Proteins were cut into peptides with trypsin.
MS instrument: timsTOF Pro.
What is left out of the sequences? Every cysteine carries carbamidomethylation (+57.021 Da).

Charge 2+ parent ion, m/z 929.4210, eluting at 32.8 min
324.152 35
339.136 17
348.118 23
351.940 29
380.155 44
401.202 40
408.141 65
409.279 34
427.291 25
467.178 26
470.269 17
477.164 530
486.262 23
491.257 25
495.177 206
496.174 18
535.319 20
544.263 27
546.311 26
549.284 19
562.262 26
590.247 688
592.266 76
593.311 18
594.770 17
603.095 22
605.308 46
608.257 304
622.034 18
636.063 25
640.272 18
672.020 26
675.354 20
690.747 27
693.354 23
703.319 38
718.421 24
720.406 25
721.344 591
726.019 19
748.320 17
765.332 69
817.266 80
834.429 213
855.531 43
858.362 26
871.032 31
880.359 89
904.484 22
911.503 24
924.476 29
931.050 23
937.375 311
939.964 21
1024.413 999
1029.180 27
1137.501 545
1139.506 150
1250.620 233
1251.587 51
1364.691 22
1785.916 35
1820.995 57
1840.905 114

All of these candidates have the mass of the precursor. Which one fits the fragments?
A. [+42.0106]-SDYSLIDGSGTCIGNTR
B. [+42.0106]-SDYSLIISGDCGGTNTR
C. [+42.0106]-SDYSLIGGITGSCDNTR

[+42.0106]-SDYSLIISGDCGGTNTR, option B. Matched fragment ions of the b and y series: 5 for A, 12 for B and 5 for C.

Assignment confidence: confident
Peak annotations:
ion	m/z
y(4)	491.257
y(6)	605.308
y(7)	765.332
y(8)	880.359
y(9)	937.375
y(10)	1024.413
y(11)	1137.501
b(3)	408.141
b(4)	495.177
b(5)	608.257
b(6)	721.344
b(7)	834.429
b(4)-18	477.164
b(5)-18	590.247
b(6)-18	703.319
a(4)	467.178
int SLII	427.291